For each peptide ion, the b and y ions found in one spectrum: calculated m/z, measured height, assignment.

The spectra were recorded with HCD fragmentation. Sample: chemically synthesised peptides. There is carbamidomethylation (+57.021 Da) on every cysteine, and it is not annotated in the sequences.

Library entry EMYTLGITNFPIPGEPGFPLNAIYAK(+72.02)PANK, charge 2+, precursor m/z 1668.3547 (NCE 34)
261.1557,22 = y2
332.1928,13 = y3
429.2456,100 = y4
629.3617,15 = y5
695.3069,10 = b6
700.3988,10 = y6
808.3909,7 = b7
863.4622,24 = y7
976.5462,9 = y8
1047.5834,7 = y9
1371.7631,12 = y12

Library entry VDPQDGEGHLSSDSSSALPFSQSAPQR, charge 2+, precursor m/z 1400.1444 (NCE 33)
175.1190,10 = y1
400.2303,24 = y3
471.2674,8 = y4
558.2994,10 = y5
686.3580,4 = y6
773.3900,12 = y7
935.3854,12 = b9
1001.4849,7 = y19^2
1017.5112,100 = y9
1029.9956,8 = y20^2
1048.4694,11 = b10
1123.0276,18 = y22^2
1130.5953,21 = y10
1180.5411,6 = y23^2
1201.6324,12 = y11
1288.6644,7 = y12
1293.0968,85 = y25^2
1337.5604,6 = b13
1375.6964,10 = y13
1462.7285,27 = y14
1577.7554,7 = y15
1664.7875,13 = y16
1751.8195,28 = y17
1864.9036,12 = y18

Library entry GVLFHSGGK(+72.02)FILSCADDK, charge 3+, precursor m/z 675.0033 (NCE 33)
147.1128,24 = y1
157.0972,13 = b2
262.1397,34 = y2
270.1812,7 = b3
377.1667,15 = y3
417.2496,9 = b4
448.2038,20 = y4
478.2534,13 = b9^2
551.7877,5 = b10^2
554.3085,10 = b5
641.3406,10 = b6
698.3621,6 = b7
755.3835,9 = b8
955.4996,100 = b9
1102.5680,66 = b10
1215.6521,17 = b11

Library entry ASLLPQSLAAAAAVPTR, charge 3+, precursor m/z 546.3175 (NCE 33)
159.0764,14 = b2
175.1190,47 = y1
187.1133,6 = y3^2
236.6475,4 = y4^2
272.1605,43 = b3
276.1666,5 = y2
373.2194,100 = y3
385.2445,18 = b4
472.2878,44 = y4
543.3250,97 = y5
614.3621,62 = y6
626.8541,6 = y13^2
685.3992,44 = y7
697.3879,9 = b7
756.4363,57 = y8
810.4720,6 = b8
827.4734,43 = y9
881.5091,7 = b9
952.5462,6 = b10
1027.5895,33 = y11

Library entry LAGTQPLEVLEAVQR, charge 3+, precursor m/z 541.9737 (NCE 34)
175.1190,27 = y1
185.1284,11 = b2
242.1499,5 = b3
303.1775,14 = y2
343.1976,4 = b4
358.2085,2 = y6^2
402.2459,22 = y3
407.7427,2 = y7^2
471.2562,33 = b5
472.2640,6 = y8^2
473.2831,61 = y4
568.3090,11 = b6
577.3324,2 = y10^2
602.3256,100 = y5
681.3930,7 = b7
715.4097,54 = y6
810.4356,18 = b8
814.4781,30 = y7
909.5040,10 = b9
943.5208,35 = y8
1056.6047,4 = y9
1153.6576,13 = y10

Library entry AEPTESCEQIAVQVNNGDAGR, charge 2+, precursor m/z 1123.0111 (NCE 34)
175.1190,9 = y1
201.0870,8 = b2
232.1404,7 = y2
298.1397,7 = b3
303.1775,50 = y3
399.1874,3 = b4
418.2045,5 = y4
475.2259,12 = y5
528.2300,3 = b5
589.2689,13 = y6
615.2620,3 = b6
703.3118,42 = y7
775.2927,4 = b7
802.3802,39 = y8
904.3353,5 = b8
930.4388,67 = y9
1029.5072,51 = y10
1032.3939,7 = b9
1100.5443,100 = y11
1145.4779,3 = b10
1213.6284,36 = y12
1216.5150,3 = b11
1341.6870,22 = y13
1470.7295,16 = y14
1630.7603,14 = y15
1717.7922,16 = y16
1846.8348,2 = y17

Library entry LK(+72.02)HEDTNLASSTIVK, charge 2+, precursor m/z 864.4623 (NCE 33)
147.1128,48 = y1
246.1812,50 = y2
314.2074,24 = b2
359.2653,13 = y3
451.2664,39 = b3
455.7169,8 = b7^2
460.3130,14 = y4
512.2589,17 = b8^2
547.7775,14 = b9^2
580.3090,15 = b4
591.2935,16 = b10^2
634.3770,27 = y6
695.3359,7 = b5
705.4141,17 = y7
707.8622,100 = y13^2
807.9203,28 = y14^2
910.4265,20 = b7
932.5411,12 = y9
1023.5106,16 = b8
1033.5887,20 = y10
1094.5476,22 = b9
1148.6157,38 = y11
1181.5797,9 = b10
1268.6117,8 = b11
1277.6583,53 = y12
1414.7173,40 = y13

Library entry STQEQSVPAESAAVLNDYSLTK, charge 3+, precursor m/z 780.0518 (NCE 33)
147.1128,22 = y1
189.0870,6 = b2
248.1605,19 = y2
317.1456,9 = b3
361.2445,12 = y3
446.1881,17 = b4
448.2766,28 = y4
574.2467,16 = b5
611.3399,30 = y5
661.2787,12 = b6
726.3668,20 = y6
760.3472,33 = b7
789.9041,4 = y15^2
840.4098,75 = y7
928.4371,5 = b9
953.4938,100 = y8
1011.5049,4 = y19^2
1052.5623,49 = y9
1057.4796,4 = b10
1123.5994,44 = y10
1144.5117,11 = b11
1194.6365,9 = y11
1281.6685,13 = y12
1286.5859,8 = b13
1410.7111,5 = y13
1578.8010,7 = y15

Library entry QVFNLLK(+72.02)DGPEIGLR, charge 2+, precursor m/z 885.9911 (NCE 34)
175.1190,18 = y1
228.1343,22 = b2
288.2030,3 = y2
345.2245,18 = y3
375.2027,18 = b3
458.3085,16 = y4
489.2456,5 = b4
528.7878,1 = y9^2
587.3511,2 = y5
602.3297,4 = b5
684.4039,10 = y6
715.4138,2 = b6
741.4254,100 = y7
856.4523,48 = y8
1030.5568,3 = b8
1056.5684,57 = y9
1169.6525,48 = y10
1282.7366,15 = y11
1396.7794,18 = y12
1543.8479,22 = y13